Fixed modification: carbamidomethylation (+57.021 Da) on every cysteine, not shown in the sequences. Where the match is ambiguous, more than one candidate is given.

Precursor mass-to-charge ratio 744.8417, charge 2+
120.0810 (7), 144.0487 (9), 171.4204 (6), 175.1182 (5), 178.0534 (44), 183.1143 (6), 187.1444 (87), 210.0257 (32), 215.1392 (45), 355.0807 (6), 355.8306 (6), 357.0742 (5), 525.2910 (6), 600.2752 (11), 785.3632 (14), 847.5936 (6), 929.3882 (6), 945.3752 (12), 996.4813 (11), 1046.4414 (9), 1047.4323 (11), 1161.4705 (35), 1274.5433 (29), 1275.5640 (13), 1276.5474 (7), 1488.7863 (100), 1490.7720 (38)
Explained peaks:
120.0810	immonium F
175.1182	y1
187.1444	a2
215.1392	b2
600.2752	y4
785.3632	y6
945.3752	y7
1046.4414	y8
1161.4705	y9
1274.5433	y10
Interpretation: TILDTCGQYFDR - very strong
Mass error: -1.8 ppm
Specificity: one end was not made by the enzyme
Order not fixed by the main ion series: T1-I2, G7-Q8, Y9-D11

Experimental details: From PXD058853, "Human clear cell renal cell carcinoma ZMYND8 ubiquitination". Biological source: Homo sapiens. Sample conditions: strain: HEK293T; material: cell lysate immunoprecipitate; genotype: overexpression of tagged ZMYND8, ubiquitin and SPOP. Digestion was done with trypsin. Source instrument: LTQ Orbitrap Elite. Note that fragments of known charge are reported as if singly charged.